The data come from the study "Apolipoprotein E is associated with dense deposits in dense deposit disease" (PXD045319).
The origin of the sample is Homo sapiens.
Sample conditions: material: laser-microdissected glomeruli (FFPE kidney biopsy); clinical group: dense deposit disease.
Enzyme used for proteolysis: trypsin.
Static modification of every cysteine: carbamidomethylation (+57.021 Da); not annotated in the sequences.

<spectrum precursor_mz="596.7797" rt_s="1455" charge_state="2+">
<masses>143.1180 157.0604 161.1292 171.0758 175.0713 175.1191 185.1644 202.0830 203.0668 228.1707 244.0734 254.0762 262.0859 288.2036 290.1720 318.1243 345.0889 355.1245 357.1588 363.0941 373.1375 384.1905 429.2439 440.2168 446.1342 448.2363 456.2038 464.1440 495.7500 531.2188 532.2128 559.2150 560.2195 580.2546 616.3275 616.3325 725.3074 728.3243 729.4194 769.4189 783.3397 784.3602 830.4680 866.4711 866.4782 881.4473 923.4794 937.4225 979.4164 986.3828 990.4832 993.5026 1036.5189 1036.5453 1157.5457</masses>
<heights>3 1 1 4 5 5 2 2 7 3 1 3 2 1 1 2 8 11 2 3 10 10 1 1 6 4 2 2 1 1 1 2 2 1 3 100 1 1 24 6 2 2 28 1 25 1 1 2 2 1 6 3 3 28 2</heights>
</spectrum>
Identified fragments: 161.13 -> y(1) +K[+14.0157], 290.17 -> y(2) +E, 448.24 -> y(4) +SA, 616.33 -> y(6) +PA, 729.42 -> y(7) +L, 830.47 -> y(8) +T, 990.48 -> y(9) +C, 495.75 -> y(9)++, 203.07 -> b(2) +DS, 363.09 -> b(3) +C, 464.14 -> b(4) +T, 143.12 -> y(1)-H2O, 345.09 -> b(3)-H2O, 446.13 -> b(4)-H2O, 559.22 -> b(5)-H2O, 175.07 -> a(2), 244.07 -> internal-CT-H2O, 262.09 -> internal-CT
Leading candidate: DSCTLPASAEK[+14.0157]
Probability correct: 0.90
Chemical formula: C48H81N13O20S
Calculated mass: 1191.5442 Da
Bond coverage: 7 of 10
Protein: Complement component C7 (C7, P10643)
Location: 761-771
Residues whose order the peaks leave open: D1-S2, P6-A7, S8-A9